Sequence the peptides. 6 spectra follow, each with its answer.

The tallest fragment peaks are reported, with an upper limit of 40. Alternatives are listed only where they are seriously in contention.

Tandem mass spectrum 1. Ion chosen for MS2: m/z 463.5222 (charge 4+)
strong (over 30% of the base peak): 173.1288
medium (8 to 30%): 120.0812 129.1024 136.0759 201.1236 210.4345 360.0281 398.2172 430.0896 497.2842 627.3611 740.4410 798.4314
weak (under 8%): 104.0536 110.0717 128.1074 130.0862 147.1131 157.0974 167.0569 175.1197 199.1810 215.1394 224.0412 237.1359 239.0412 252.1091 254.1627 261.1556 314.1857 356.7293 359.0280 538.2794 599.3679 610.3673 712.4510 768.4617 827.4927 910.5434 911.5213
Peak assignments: a2 (173.1288), PRPIY internal (627.3611), y7 (798.4314), b2 (201.1236), Imm-Y (136.0759), y1-H2O (129.1024), y3 (398.2172), y4 (497.2842), y8 (911.5213), y2 (261.1556), Imm-M (104.0536), Imm-H (110.0717), y5 (610.3673), HN internal (252.1091), PR internal (254.1627), VH internal (237.1359), y1-NH3 (130.0862), y1 (147.1131)
Rank 1: SLPRPIYILGMIVHNK
Certainty: very strong, 99%
Alternatives: none
Order taken from the database: S1-L2, P3-I8, G10-M11

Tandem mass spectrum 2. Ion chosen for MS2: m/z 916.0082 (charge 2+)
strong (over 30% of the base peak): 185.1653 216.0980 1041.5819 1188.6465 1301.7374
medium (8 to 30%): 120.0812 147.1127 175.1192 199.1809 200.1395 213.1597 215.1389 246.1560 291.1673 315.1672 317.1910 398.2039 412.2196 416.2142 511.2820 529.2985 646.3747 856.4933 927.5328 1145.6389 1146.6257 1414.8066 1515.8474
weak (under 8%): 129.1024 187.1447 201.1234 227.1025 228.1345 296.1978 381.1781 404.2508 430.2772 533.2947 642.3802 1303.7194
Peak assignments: a2 (185.1653), b2 (213.1597), y11 (1145.6389), y3 (291.1673), y6 (646.3747), y1 (147.1127), y5 (533.2947), y4 (404.2508), y1-H2O (129.1024)
Rank 1: LVGSDTITDLAVLEISGK
Certainty: strong, 90%
Alternatives: none
Order taken from the database: L1-V2, G3-I7, T8-V12, S16-G17
Likely co-fragmented peptide: TNVTLIFNANQALLAAR [z=2] - y1 (175.1192), b2 (216.0980), y2 (246.1560), b3 (315.1672), y3 (317.1910), b4 (416.2142), y4 (430.2772), b5 (529.2985), b6 (642.3802), y9 (927.5328), y10 (1041.5819), y11 (1188.6465), y12 (1301.7374)

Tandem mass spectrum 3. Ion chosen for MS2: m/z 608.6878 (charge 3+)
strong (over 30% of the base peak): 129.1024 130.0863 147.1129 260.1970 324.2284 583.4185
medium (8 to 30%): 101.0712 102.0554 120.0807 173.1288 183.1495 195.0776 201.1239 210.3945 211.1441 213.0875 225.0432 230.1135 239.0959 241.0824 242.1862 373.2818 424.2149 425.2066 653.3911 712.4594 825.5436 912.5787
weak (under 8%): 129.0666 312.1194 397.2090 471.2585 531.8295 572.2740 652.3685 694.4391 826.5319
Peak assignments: y1-H2O (129.1024), y5 (583.4185), y2 (260.1970), y1 (147.1129), y1-NH3 (130.0863), PLL internal (324.2284), PL internal (211.1441), y3 (373.2818), y6 (712.4594), PL-CO internal (183.1495), a1 (101.0712), b2-NH3 (241.0824), Imm-E (102.0554), b4-NH3 (425.2066), y7 (825.5436), a2 (230.1135), y8 (912.5787), b4-H2O (424.2149), SL-CO internal (173.1288), SL internal (201.1239), y2-H2O (242.1862), b6-NH3 (652.3685), b3-NH3 (312.1194), KVDQ internal (471.2585)
Rank 1: QEALKVDQSLEPLLLK
Certainty: strong, 90%
Alternatives: none
Order taken from the database: Q1-Q8, P12-L13

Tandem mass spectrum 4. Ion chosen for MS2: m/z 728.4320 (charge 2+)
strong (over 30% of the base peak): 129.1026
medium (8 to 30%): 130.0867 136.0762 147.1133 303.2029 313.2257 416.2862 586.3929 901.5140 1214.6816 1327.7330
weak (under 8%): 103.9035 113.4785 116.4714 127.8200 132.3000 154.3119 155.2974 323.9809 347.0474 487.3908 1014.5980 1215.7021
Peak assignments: y1-H2O (129.1026), y1 (147.1133), y8 (901.5140), y1-NH3 (130.0867), y4 (416.2862), y11 (1214.6816), y3 (303.2029), b3 (313.2257), y6 (586.3929), y9 (1014.5980)
Rank 1: KLAEIWEGILGVK
Certainty: very strong, 99%
Alternatives: none
Order taken from the database: K1-L2, W6-E7, G8-I9, G11-V12

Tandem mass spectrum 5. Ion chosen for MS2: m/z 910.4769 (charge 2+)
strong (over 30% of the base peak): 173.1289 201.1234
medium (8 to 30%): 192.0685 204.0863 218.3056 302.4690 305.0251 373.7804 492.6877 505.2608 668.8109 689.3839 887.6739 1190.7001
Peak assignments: a2 (173.1289), b2 (201.1234), y5 (505.2608), y11 (1190.7001), y7 (689.3839)
Rank 1: TVEDNAFLLQAISGVDK
Certainty: strong, 90%
Alternatives: none
Order taken from the database: T1-V2, E3-A6, F7-Q10, A11-I12, S13-K17

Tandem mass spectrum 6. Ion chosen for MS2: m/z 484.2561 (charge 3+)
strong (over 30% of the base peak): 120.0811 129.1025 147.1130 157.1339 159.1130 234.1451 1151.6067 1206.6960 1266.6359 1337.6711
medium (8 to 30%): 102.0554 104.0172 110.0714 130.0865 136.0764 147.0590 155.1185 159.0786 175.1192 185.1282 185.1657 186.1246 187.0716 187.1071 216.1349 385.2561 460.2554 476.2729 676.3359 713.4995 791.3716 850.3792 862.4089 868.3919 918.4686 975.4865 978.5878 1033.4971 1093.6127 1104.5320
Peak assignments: y1-H2O (129.1025), y2 (234.1451), y10 (1151.6067), a2 (157.1339), y12 (1337.6711), y1 (147.1130), y11 (1266.6359), Imm-F (120.0811), y1-NH3 (130.0865), y2-H2O (216.1349), b2 (185.1282), y4 (476.2729), Imm-E (102.0554), b9 (975.4865), AD internal (187.0716)
Rank 1: LADFRGSLDLESK
Certainty: very strong, 98%
Alternatives: none
Order taken from the database: F4-D9, L10-E11

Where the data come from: The sample material stems from Bacillus subtilis subsp. subtilis str. 168. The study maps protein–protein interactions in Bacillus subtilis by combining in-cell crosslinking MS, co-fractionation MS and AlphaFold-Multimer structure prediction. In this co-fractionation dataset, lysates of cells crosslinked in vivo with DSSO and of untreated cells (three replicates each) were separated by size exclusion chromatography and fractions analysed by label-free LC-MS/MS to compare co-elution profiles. For digestion, trypsin was used. The peptides were measured on Q Exactive.